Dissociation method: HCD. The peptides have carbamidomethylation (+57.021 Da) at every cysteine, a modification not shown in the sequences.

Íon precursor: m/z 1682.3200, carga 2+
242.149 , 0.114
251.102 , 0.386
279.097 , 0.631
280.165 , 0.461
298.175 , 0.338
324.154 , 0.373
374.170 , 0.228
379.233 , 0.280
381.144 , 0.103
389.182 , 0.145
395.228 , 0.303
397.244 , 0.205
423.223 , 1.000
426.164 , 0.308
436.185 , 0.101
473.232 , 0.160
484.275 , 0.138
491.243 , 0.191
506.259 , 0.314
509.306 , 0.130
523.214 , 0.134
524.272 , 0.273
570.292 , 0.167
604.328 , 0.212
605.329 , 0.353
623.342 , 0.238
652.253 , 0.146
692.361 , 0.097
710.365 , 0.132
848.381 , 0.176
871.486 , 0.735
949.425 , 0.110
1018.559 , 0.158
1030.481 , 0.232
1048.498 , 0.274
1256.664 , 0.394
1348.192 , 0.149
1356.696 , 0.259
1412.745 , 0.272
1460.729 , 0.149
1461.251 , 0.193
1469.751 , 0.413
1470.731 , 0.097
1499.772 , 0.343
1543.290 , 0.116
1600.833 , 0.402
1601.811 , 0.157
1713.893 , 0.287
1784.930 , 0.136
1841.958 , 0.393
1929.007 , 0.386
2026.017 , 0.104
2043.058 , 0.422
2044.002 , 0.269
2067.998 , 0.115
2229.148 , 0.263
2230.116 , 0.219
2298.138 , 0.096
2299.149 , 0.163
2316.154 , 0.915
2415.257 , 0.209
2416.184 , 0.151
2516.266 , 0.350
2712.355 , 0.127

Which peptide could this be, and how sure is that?
DYFPEPVTVSWNSGALTSGVHTFPAVLQSSGL [90%]

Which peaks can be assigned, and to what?
y5 (491.243), y6 +L (604.328), y9 +PAV (871.486), y10 +F (1018.559), y12 +HT (1256.664), y14 +GV (1412.745), y15 +S (1499.772), y16 +T (1600.833), y17 +L (1713.893), y18 +A (1784.930), y19 +G (1841.958), y20 +S (1929.007), y21 +N (2043.058), y22 +W (2229.148), y23 +S (2316.154), y24 +V (2415.257), y25 +T (2516.266), y27 +PV (2712.355), y27²⁺ (1356.696), y29²⁺ +PE (1469.751), y30²⁺ +F (1543.290), b2 +DY (279.097), b3 +F (426.164), b4 +P (523.214), b5 +E (652.253), b7 +PV (848.381), b8 +T (949.425), b9 +V (1048.498), y5-H2O (473.232), y21-NH3 (2026.017), y23-H2O (2298.138), y23-NH3 (2299.149), y27-NH3²⁺ (1348.192), y29-H2O²⁺ (1460.729), y29-NH3²⁺ (1461.251), b9-H2O (1030.481), a2 (251.102), int(LQ) (242.149), int(PVT-H2O) (280.165), int(PVT) (298.175), int(PEP) (324.154), int(FPE) (374.170), int(PVTV) (397.244), int(PEPV) (423.223), int(PVTVS) (484.275), int(PAVLQ) (509.306), int(PEPVT) (524.272), int(PEPVTV) (623.342)